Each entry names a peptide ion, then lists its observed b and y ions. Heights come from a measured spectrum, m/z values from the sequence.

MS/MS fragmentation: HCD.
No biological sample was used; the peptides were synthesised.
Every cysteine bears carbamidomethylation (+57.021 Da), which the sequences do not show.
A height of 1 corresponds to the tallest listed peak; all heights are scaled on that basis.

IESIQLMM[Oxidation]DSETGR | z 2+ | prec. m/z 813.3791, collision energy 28
[175.119]=0.050 "y1"
[232.140]=0.140 "y2"
[243.134]=0.600 "b2"
[330.166]=0.630 "b3"
[333.188]=0.210 "y3"
[443.250]=0.120 "b4"
[462.231]=0.090 "y4"
[471.686]=0.040 "y8^2"
[528.228]=0.030 "y9^2"
[549.263]=0.310 "y5"
[571.309]=0.240 "b5"
[592.258]=0.230 "y10^2"
[648.800]=0.120 "y11^2"
[664.290]=0.320 "y6"
[684.393]=0.090 "b6"
[692.316]=0.140 "y12^2"
[756.837]=0.050 "y13^2"
[811.325]=0.260 "y7"
[815.433]=0.020 "b7"
[942.366]=1.000 "y8"
[962.469]=0.010 "b8"
[1055.450]=0.940 "y9"
[1077.495]=0.020 "b9"
[1183.508]=0.810 "y10"
[1296.592]=0.110 "y11"
[1383.624]=0.320 "y12"
[1512.667]=0.030 "y13"

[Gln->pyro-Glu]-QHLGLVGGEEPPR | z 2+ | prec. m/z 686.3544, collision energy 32
[175.119]=0.060 "y1"
[249.098]=1.000 "b2"
[272.172]=0.040 "y2"
[362.182]=0.360 "b3"
[369.224]=0.490 "y3"
[419.204]=0.970 "b4"
[498.267]=0.110 "y4"
[532.288]=0.540 "b5"
[627.310]=0.030 "y5"
[630.838]=0.010 "y12^2"
[631.356]=0.130 "b6"
[684.331]=0.140 "y6"
[688.378]=0.030 "b7"
[741.353]=0.980 "y7"
[745.399]=0.010 "b8"
[840.421]=0.650 "y8"
[874.442]=0.020 "b9"
[953.505]=0.140 "y9"
[1003.484]=0.050 "b10"
[1010.527]=0.490 "y10"
[1123.611]=0.180 "y11"

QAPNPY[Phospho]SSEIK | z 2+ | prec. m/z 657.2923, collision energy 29
[147.113]=0.050 "y1"
[200.103]=0.090 "b2"
[260.197]=0.080 "y2"
[452.197]=0.210 "y7^2"
[476.271]=0.020 "y4"
[509.218]=0.040 "y8^2"
[557.744]=1.000 "y9^2"
[563.304]=0.030 "y5"
[593.263]=0.030 "y10^2"
[806.333]=0.020 "y6"
[903.386]=0.570 "y7"
[1017.429]=0.070 "y8"
[1114.482]=0.350 "y9"
[1185.519]=0.010 "y10"

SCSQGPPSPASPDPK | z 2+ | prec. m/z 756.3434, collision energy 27
[147.113]=0.020 "y1"
[244.166]=0.720 "y2"
[248.070]=0.400 "b2"
[335.102]=0.100 "b3"
[456.245]=0.260 "y4"
[463.161]=0.130 "b4"
[496.756]=0.220 "y10^2"
[520.182]=0.280 "b5"
[525.267]=0.060 "y11^2"
[543.277]=0.150 "y5"
[589.296]=0.050 "y12^2"
[614.314]=0.020 "y6"
[617.235]=0.020 "b6"
[632.812]=0.120 "y13^2"
[711.367]=0.430 "y7"
[712.827]=0.020 "y14^2"
[714.288]=0.020 "b7"
[798.399]=0.080 "y8"
[801.320]=0.120 "b8"
[895.452]=0.220 "y9"
[969.409]=0.070 "b10"
[992.505]=1.000 "y10"
[1049.526]=0.910 "y11"
[1056.442]=0.100 "b11"
[1177.585]=0.060 "y12"
[1264.617]=0.190 "y13"
[1268.521]=0.200 "b13"

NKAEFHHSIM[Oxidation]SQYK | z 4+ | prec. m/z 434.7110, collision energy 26
[147.113]=0.190 "y1"
[243.145]=0.080 "b2"
[263.137]=0.030 "y4^2"
[310.176]=0.430 "y2"
[314.182]=0.020 "b3"
[317.819]=0.030 "b8^3"
[336.655]=0.150 "y5^2"
[355.514]=0.070 "b9^3"
[404.526]=0.320 "b10^3"
[431.873]=0.110 "y10^3"
[432.709]=0.210 "b7^2"
[433.536]=0.060 "b11^3"
[438.235]=0.080 "y3"
[443.225]=0.160 "b4"
[476.225]=0.950 "b8^2"
[498.566]=0.150 "y12^3"
[505.242]=0.090 "y8^2"
[525.267]=1.000 "y4"
[532.767]=0.770 "b9^2"
[541.265]=0.230 "y13^3"
[573.772]=0.120 "y9^2"
[590.293]=0.270 "b5"
[606.285]=0.150 "b10^2"
[647.306]=0.070 "y10^2"
[649.801]=0.040 "b11^2"
[672.302]=0.680 "y5"
[713.830]=0.080 "b12^2"
[727.352]=0.090 "b6"
[747.346]=0.030 "y12^2"
[872.418]=0.030 "y7"

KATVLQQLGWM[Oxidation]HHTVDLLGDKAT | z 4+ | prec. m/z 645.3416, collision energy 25
[120.066]=0.188 "y1"
[191.103]=0.125 "y2"
[200.139]=0.062 "b2"
[302.669]=0.062 "y6^2"
[321.203]=0.250 "b6^2"
[385.232]=0.250 "b7^2"
[400.255]=0.188 "b4"
[441.774]=0.062 "b8^2"
[491.246]=0.625 "y5"
[513.340]=0.250 "b5"
[549.952]=0.062 "b14^3"
[566.275]=0.125 "y15^3"
[582.975]=0.188 "b15^3"
[604.330]=0.375 "y6"
[621.317]=0.562 "b16^3"
[636.842]=0.312 "b11^2"
[659.012]=0.500 "b17^3"
[696.707]=0.188 "b18^3"
[717.414]=0.125 "y7"
[754.056]=0.188 "b20^3"
[769.457]=0.375 "b7"
[793.742]=0.125 "y21^3"
[817.421]=0.312 "y22^3"
[820.398]=0.250 "y14^2"
[832.441]=0.250 "y8"
[848.909]=1.000 "y15^2"
[873.959]=0.125 "b15^2"
[905.451]=0.312 "y16^2"
[931.473]=0.250 "b16^2"
[969.481]=0.188 "y17^2"
[988.015]=0.188 "b17^2"
[1044.557]=0.062 "b18^2"